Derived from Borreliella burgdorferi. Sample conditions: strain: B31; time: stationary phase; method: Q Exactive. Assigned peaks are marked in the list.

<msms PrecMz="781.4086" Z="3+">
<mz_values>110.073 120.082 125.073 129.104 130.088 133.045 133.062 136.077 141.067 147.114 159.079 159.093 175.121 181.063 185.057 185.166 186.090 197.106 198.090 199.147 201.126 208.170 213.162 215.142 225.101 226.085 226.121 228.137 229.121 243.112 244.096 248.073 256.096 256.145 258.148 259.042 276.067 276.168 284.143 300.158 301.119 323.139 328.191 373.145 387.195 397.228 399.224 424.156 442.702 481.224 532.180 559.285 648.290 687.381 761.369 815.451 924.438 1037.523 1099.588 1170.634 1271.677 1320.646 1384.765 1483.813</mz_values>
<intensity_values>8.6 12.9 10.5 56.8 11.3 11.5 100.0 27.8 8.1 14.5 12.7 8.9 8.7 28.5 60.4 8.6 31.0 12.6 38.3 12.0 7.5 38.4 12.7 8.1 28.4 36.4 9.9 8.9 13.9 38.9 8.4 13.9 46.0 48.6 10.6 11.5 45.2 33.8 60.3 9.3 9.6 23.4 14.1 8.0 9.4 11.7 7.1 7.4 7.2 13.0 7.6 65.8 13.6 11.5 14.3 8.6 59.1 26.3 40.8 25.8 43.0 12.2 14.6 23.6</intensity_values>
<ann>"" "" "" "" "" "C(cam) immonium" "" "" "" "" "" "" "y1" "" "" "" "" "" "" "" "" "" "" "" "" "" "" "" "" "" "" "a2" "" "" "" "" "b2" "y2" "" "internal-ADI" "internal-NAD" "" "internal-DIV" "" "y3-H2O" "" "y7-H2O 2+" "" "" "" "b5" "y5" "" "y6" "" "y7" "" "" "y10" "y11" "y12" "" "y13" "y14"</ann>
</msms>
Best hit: DC[Carbamidomethyl]ANADIVVITAGLNQKPGETR
Reliability: very high
Next best: none found
Modifications: carbamidomethylation on C2 | Error: +14.7 ppm | Backbone bonds with an ion: 12 of 21